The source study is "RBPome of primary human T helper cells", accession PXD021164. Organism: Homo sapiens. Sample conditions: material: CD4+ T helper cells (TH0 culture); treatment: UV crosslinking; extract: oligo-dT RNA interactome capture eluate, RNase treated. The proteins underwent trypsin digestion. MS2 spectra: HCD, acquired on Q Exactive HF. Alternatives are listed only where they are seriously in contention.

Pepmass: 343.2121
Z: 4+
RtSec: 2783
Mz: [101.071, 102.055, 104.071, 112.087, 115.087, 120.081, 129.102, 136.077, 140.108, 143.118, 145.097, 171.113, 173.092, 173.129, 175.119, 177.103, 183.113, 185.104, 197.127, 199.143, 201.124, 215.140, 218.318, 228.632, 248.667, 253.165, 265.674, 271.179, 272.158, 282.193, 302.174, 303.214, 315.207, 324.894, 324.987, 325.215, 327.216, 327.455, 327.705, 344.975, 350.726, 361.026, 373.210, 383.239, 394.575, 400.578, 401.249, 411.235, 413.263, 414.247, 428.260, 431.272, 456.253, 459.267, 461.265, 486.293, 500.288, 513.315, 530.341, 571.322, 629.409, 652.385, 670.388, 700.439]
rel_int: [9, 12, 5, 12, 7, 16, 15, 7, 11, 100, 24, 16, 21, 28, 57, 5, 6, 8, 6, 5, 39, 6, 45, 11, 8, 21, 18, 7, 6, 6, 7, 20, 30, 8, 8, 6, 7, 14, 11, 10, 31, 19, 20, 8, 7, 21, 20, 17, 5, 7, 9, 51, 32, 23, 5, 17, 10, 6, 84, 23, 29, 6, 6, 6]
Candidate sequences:
- (cam)-IRELTAVVQKR [55%]
- IRE(cam)LTAVVQKR [30%]
Positional isomers that this scan does not fully resolve.
Protein: Small ribosomal subunit protein uS3 (RPS3, P23396) | Location: 66-76 | Taxon: Homo sapiens
Peak annotations (first sequence): 175.119 is y1, 303.214 is y2, 431.272 is y3, 530.341 is y4, 265.674 is y4(2+), 629.409 is y5, 315.207 is y5(2+), 700.439 is y6, 350.726 is y6(2+), 401.249 is y7(2+), 400.578 is y10(3+), 171.113 is b1, 327.216 is b2, 456.253 is b3, 228.632 is b3(2+), 670.388 is b5, 413.263 is y3-H2O, 414.247 is y3-NH3, 513.315 is y4-NH3, 143.118 is a1, 428.260 is a3, 145.097 is int TA-CO, 173.092 is int TA, 197.127 is int LT-H2O, 199.143 is int VV, 215.140 is int LT, 272.158 is int TAV, 101.071 is immonium Q, 102.055 is immonium E, 112.087 is immonium R-NH3